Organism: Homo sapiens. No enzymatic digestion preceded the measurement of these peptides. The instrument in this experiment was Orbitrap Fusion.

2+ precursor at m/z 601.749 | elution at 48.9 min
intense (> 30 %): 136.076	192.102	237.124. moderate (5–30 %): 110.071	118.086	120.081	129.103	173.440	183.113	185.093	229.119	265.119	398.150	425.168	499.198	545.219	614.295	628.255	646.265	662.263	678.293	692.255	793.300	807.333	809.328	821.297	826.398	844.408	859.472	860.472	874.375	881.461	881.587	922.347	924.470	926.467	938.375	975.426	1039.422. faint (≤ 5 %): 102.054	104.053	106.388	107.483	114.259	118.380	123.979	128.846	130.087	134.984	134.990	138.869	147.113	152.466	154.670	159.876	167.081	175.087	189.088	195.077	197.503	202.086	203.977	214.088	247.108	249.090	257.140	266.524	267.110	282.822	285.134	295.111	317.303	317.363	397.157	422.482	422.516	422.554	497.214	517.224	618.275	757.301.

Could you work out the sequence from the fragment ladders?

The neutral mass is 1201.483 Da for the 2+ precursor at m/z 601.749.

y series | from C-terminus | start H2O + H+ (19.018):
y1 118.086: +99.068 = V
y ion 678.293: +560.207 = residues left unassigned
y ion 807.333: +129.040 = E
y ion 938.375: +131.042 = M
y ion 1039.422: +101.047 = T
Difference between MH+ and the last y ion: 163.07 = Y

b ions: N-terminus first, starting mass one proton (1.007):
b2 265.119: +264.112 = maybe T + Y; order not shown
b ion 662.263: +397.144 = residues left unassigned
b ion 809.328: +147.065 = F
Interval from the last b ion to the full peptide (MH+ less H2O): 375.15 = residues left unassigned

Between the cleavages of b 662.263 and y 678.293, by the precursor mass: 137.06 = H
Between the cleavages of b 809.328 and y 118.086, by the precursor mass: 276.08 = maybe E + M(+15.99); order not shown

The steps fix YTMEHF{276.08}V, where a mass stands for residues that they leave open.

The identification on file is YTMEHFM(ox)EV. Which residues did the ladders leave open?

276.08: M(ox)E, 276.078 by calculation
Calculated mass 1201.478 Da; observed 1201.483 Da.

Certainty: high, 99%
Labelled peaks:
118.086 → y1
678.293 → y5
807.333 → y6
938.375 → y7
1039.422 → y8
265.119 → b2
662.263 → b5
809.328 → b6
229.119 → y2-H2O
614.295 → y5-CH4SO
874.375 → y7-CH4SO
975.426 → y8-CH4SO
247.108 → b2-H2O
237.124 → a2
398.150 → int MEH
499.198 → int TMEH
545.219 → int MEHF
102.054 → immonium E
104.053 → immonium M
110.071 → immonium H
120.081 → immonium F
136.076 → immonium Y